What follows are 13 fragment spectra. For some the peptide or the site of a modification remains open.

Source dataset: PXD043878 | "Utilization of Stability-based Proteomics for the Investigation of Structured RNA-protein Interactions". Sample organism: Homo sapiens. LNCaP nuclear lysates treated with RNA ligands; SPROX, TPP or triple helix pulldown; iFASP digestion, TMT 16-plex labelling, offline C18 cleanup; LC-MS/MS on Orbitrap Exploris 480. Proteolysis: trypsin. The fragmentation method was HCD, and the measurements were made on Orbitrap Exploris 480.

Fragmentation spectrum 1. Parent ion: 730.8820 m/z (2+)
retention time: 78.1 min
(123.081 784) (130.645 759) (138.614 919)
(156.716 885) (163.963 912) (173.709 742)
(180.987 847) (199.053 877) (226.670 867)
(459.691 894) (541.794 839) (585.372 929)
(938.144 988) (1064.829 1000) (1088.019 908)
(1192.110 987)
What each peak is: 585.372 y5+
Rank 1: C[Carbamidomethyl]NVQFNLLDPLK
Confidence in the match: very low

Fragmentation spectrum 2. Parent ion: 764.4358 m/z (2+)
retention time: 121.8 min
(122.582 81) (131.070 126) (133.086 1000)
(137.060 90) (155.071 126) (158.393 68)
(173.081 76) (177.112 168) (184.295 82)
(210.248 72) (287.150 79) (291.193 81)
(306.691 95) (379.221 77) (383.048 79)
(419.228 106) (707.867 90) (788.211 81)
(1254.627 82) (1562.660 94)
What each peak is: no assignments
Rank 1: not identified

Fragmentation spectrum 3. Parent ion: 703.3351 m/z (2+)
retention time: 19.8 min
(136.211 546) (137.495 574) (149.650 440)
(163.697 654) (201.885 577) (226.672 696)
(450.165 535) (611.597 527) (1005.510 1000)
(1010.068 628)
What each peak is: no assignments
Rank 1: no reliable match

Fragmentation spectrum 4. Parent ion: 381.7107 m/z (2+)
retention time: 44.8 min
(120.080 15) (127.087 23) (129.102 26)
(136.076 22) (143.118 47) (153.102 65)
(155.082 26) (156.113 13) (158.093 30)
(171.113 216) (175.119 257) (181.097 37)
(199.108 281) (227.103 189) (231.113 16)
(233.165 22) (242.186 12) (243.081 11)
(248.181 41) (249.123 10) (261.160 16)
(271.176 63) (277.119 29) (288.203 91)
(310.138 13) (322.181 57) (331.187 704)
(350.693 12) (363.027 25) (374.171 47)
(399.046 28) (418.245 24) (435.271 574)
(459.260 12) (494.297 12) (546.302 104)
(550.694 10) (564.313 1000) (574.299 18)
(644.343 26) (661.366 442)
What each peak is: no assignments
Rank 1: no reliable match

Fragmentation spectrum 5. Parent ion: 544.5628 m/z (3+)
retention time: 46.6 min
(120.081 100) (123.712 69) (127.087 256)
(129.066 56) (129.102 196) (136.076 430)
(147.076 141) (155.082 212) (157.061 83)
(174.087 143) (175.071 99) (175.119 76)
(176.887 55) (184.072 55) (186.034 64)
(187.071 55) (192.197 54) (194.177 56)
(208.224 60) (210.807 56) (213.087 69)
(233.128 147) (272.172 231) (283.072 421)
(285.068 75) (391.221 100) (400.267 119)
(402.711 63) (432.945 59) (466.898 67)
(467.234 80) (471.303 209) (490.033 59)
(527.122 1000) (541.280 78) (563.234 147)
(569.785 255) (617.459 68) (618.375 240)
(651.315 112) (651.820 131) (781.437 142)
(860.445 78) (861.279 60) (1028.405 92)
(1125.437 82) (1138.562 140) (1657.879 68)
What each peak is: no assignments
Rank 1: no reliable match

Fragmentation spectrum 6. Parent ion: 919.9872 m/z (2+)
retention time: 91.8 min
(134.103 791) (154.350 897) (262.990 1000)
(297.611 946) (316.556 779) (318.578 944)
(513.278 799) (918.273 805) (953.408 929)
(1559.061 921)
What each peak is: 513.278 b4+
Rank 1: VRQEVEFTITDM[Oxidation]KVK
Confidence in the match: low

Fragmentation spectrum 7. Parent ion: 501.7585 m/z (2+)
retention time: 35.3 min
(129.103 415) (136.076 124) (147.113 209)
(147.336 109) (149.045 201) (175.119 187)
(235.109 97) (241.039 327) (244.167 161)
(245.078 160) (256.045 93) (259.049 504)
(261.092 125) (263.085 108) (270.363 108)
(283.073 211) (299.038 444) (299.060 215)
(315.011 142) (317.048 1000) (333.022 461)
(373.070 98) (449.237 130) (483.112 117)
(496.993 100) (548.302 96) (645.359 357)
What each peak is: 129.103 y1-H2O+, 147.113 y1+, 245.078 b2+, 449.237 y4+, 548.302 y5+, 645.359 y6+
Rank 1: EDLPVNTSK
Confidence in the match: high

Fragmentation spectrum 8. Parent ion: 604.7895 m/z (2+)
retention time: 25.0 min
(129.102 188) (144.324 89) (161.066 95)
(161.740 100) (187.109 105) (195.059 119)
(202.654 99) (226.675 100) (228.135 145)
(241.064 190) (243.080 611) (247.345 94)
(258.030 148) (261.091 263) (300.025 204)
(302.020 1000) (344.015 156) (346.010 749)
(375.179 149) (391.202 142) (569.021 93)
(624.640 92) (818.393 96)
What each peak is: 129.102 y1-H2O+, 228.135 b2+, 391.202 b3+, 818.393 y7+
Rank 1: VQYPQSQAC[Carbamidomethyl]K
Confidence in the match: low

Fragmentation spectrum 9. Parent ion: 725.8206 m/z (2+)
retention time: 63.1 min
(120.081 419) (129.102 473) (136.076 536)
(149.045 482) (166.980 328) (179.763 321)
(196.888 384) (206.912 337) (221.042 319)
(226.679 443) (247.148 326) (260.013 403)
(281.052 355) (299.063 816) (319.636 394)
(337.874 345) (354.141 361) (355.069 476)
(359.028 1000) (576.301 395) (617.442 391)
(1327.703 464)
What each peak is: no assignments
Rank 1: no peptide assigned

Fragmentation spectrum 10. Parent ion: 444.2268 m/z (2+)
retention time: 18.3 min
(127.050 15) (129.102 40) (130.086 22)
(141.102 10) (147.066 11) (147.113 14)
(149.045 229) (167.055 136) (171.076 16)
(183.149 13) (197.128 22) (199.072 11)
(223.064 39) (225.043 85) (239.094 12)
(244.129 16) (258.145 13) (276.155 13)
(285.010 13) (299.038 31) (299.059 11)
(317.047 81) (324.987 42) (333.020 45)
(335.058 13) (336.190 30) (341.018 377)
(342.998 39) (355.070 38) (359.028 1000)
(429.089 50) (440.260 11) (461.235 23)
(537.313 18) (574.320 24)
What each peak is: 129.102 y1-H2O+, 130.086 y1-NH3+, 147.113 y1+, 199.072 b2-H2O+, 258.145 y2-H2O+, 276.155 y2+, 336.190 y6++, 461.235 y4+, 574.320 y5+
Rank 1: ESPLGQEK
Confidence in the match: high

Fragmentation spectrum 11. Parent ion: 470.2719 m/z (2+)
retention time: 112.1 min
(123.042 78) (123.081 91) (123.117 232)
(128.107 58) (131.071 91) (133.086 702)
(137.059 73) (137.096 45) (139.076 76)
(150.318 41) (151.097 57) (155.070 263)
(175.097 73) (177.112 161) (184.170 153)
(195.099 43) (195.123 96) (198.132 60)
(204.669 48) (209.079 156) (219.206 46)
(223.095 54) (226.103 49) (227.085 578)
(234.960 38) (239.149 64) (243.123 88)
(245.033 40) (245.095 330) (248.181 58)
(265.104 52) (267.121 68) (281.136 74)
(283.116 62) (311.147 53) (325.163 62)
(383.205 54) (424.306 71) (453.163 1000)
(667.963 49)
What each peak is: no assignments
Rank 1: no confident match

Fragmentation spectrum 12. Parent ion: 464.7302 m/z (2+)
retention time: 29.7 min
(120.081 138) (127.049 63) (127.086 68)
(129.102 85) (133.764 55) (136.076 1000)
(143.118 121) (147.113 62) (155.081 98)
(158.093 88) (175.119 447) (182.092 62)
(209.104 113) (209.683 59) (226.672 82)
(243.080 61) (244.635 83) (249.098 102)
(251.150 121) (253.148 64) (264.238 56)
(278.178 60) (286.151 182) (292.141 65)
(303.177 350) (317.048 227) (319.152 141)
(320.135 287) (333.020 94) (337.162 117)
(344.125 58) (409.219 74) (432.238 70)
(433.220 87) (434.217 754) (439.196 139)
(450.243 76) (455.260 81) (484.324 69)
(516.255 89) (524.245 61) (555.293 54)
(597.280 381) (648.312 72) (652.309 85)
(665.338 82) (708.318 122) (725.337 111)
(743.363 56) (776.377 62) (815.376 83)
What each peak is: no assignments
Rank 1: unknown

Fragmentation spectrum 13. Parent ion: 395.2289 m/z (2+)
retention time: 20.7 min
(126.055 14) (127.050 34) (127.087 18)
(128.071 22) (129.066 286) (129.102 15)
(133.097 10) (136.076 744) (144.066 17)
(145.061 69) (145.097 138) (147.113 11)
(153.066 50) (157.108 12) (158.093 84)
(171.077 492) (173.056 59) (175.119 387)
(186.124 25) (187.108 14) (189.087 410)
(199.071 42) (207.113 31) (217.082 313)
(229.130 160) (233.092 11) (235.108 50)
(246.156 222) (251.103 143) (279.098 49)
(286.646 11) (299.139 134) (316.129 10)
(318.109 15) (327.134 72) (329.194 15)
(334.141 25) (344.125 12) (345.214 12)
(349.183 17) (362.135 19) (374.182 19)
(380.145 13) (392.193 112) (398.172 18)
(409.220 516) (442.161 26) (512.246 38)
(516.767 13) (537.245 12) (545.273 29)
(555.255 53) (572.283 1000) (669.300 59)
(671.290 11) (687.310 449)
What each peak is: no assignments
Rank 1: unidentified